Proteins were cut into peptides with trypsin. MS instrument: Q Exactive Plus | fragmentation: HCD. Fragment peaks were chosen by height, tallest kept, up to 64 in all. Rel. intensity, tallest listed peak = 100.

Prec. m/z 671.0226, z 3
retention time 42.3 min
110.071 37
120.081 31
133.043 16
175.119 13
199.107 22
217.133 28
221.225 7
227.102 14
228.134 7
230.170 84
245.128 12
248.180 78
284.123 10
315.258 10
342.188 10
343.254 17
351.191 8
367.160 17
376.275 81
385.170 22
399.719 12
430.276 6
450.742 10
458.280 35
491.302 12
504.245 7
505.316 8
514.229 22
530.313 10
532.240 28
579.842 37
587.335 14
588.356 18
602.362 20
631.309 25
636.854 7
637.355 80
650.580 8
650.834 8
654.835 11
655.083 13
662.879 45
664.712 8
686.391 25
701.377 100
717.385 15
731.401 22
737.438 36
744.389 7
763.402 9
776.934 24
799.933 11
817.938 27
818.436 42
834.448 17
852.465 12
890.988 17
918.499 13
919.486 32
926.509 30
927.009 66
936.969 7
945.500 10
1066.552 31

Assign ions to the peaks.
120.081 immonium F, 175.119 y1, 230.170 intact tag, 430.276 y4, 530.313 b4, 587.335 b5, 602.362 y6, 701.377 b6, 717.385 y7, 818.436 y8, 919.486 y9, 945.500 b8, 1066.552 y10

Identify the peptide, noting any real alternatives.
(tmt)-AAGTGNPFFTTDTAAALR
Estimated probability: 0.99

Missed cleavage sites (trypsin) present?
Count: 0.